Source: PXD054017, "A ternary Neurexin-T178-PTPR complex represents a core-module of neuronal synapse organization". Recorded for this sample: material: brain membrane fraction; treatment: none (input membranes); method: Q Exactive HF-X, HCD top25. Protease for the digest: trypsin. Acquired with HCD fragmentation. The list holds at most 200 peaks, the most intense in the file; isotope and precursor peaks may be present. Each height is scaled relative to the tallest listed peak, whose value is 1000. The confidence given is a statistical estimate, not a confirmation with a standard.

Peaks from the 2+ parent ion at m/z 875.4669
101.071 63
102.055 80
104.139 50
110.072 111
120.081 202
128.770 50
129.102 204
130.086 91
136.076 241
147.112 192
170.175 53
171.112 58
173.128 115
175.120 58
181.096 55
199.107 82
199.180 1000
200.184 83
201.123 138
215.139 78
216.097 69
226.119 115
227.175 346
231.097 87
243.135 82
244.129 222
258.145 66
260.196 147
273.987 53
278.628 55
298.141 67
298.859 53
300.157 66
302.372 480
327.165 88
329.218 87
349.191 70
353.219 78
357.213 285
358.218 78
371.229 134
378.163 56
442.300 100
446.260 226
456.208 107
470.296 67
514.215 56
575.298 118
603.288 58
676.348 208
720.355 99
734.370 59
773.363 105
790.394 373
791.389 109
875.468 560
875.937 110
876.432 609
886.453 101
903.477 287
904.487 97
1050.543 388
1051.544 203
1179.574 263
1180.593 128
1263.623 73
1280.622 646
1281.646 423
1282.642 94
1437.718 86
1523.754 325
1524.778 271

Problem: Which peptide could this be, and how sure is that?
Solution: LISGVTEFLNTEGELK
Probability correct: 99%
Other possibilities: none

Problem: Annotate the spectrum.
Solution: a2+ = 199.18, y11+ = 1280.62, parent++ = 875.47, y11+ isotope = 1281.65, y9+ = 1050.54, y7+ = 790.39, b2+ = 227.18, y14+ = 1523.75, y8+ = 903.48, ISGV internal = 357.21, y14+ isotope = 1524.78, y4+ = 446.26, SGV internal = 244.13, y6+ = 676.35, y1-H2O+ = 129.10, y9+ isotope = 1051.54, Imm-F = 120.08, y1+ = 147.11, y2+ = 260.20, IS internal = 201.12, b4+ = 371.23, y5+ = 575.30, IS-CO internal = 173.13, SGV-H2O internal = 226.12, y7+ isotope = 791.39, y7-NH3+ = 773.36, y8-NH3+ = 886.45, a5+ = 442.30, y8+ isotope = 904.49, y11+ 2nd isotope = 1282.64, y1-NH3+ = 130.09, TE internal = 231.10, a2+ isotope = 200.18, EL internal = 243.14, Imm-E = 102.06, b4-H2O+ = 353.22, EL-CO internal = 215.14, ISGV internal isotope = 358.22, NT internal = 216.10, b5+ = 470.30, GEL internal = 300.16, ISG internal = 258.15, TEF internal = 378.16

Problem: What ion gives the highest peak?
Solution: The peak at m/z 199.180 is assigned to a2+, which represents the first 2 residues (LI), charge 1+, minus CO.

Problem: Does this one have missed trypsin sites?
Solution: There are none.